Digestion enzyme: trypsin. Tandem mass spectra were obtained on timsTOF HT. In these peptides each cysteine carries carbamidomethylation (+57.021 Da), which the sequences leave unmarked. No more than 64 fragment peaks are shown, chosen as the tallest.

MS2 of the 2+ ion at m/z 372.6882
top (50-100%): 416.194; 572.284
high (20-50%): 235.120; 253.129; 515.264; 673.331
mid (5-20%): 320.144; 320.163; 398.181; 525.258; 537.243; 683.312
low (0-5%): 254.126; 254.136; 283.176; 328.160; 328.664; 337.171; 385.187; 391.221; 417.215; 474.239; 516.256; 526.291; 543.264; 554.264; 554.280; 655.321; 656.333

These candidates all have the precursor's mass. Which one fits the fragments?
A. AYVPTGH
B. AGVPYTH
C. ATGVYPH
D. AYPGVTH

Candidate C. Counting the matched b and y ions gives 2 for A, 2 for B, 6 for C and 2 for D.

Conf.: confident, 99%
Interpreted peaks: 253.129 = y2 +PH, 416.194 = y3 +Y, 515.264 = y4 +V, 572.284 = y5 +G, 673.331 = y6 +T, 337.171 = y6(2+), 235.120 = y2-H2O, 398.181 = y3-H2O, 655.321 = y6-H2O, 328.160 = y6-H2O(2+), 474.239 = b5-H2O, 320.163 = internal GVY, 417.215 = internal GVYP